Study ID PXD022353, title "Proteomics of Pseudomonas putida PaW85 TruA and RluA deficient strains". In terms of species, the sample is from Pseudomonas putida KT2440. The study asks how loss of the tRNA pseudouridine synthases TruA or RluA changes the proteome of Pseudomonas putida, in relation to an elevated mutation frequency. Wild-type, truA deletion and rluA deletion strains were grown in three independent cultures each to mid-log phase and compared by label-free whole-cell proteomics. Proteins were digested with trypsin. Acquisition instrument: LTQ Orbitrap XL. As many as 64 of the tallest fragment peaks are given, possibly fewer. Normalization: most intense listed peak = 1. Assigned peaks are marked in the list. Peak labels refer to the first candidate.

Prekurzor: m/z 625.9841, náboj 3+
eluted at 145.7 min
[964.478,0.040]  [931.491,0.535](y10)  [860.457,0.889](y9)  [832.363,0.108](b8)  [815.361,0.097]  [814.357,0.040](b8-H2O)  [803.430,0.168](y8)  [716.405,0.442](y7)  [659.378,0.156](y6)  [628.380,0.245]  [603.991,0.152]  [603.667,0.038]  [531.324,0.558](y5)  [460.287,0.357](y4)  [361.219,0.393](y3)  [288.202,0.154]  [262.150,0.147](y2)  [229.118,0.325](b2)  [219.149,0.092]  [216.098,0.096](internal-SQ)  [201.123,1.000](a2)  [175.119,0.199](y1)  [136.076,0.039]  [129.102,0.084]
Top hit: DLSQTADTLAGSGQAVVSR
Probability correct: 99%
Mods: none
Formula: C76H130N24O31
Precursor error: -1.6 ppm
Cleavages seen: 12 of 18
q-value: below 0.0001
Protein: Methyl-accepting chemotaxis transducer (PP_2310, Q88KI0)
Organism: Pseudomonas putida
Order taken from the database: D1-L2, S3-T8